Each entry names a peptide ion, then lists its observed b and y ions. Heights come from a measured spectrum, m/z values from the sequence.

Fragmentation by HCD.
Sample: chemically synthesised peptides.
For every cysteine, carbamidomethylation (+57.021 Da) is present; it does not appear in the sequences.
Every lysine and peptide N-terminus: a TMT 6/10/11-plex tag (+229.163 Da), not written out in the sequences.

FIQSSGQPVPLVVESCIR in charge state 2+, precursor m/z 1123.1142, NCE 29
175.119 18 y_1
377.239 36 b_1
490.323 36 b_2
535.266 27 y_4
618.381 36 b_3
664.308 9 y_5
705.413 18 b_4
763.377 18 y_6
792.445 18 b_5
849.467 18 b_6
862.445 9 y_7
977.525 91 b_7
1072.582 73 y_9
1173.646 64 b_9
1268.703 100 y_11
1396.762 9 y_12
1453.783 18 y_13
1482.852 9 b_12
1540.815 18 y_14
1627.847 36 y_15
1755.906 27 y_16
1868.990 18 y_17

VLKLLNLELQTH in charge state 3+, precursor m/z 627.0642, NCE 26
156.077 100 y_1
257.124 65 y_2
329.239 4 b_1
385.183 8 y_3
400.294 5 b_3(2+)
456.836 5 b_4(2+)
498.267 14 y_4
513.378 17 b_5(2+)
570.399 14 b_6(2+)
691.463 70 b_8(2+)
748.005 42 b_9(2+)
775.977 5 y_11(2+)
812.034 93 b_10(2+)
862.558 96 b_11(2+)

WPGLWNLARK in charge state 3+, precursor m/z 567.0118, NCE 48
302.211 2 y_3(2+)
358.753 3 y_4(2+)
376.276 80 y_1
415.774 5 y_5(2+)
416.250 100 b_1
508.814 5 y_6(2+)
513.302 3 b_2
532.377 4 y_2
565.356 5 y_7(2+)
570.324 59 b_3
593.867 9 y_8(2+)
603.414 7 y_3
642.393 83 y_9(2+)
683.408 51 b_4
716.498 4 y_4
830.541 7 y_5
869.487 7 b_5
983.530 7 b_6
1016.620 6 y_6
1186.726 9 y_8
1283.779 12 y_9

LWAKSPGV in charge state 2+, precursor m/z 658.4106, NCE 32
272.160 21 y_3
343.254 85 b_1
359.193 8 y_4
479.318 52 b_4(2+)
487.287 6 y_7(2+)
522.834 100 b_5(2+)
529.334 28 b_2
571.360 4 b_6(2+)
599.871 26 b_7(2+)
600.371 41 b_3
716.450 20 y_5
787.488 32 y_6
957.629 6 b_4
973.567 52 y_7
1044.661 8 b_5

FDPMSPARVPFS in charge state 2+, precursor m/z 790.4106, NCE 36
253.118 2 y_2
350.171 9 y_3
377.239 13 b_1
449.239 2 y_4
492.266 100 b_2
566.295 22 b_8(2+)
589.318 2 b_3
615.829 5 b_9(2+)
664.355 2 b_10(2+)
720.359 5 b_4
737.889 4 b_11(2+)
773.430 6 y_7
807.391 12 b_5
860.462 3 y_8
975.481 2 b_7
991.503 1 y_9
1088.556 69 y_10
1203.583 4 y_11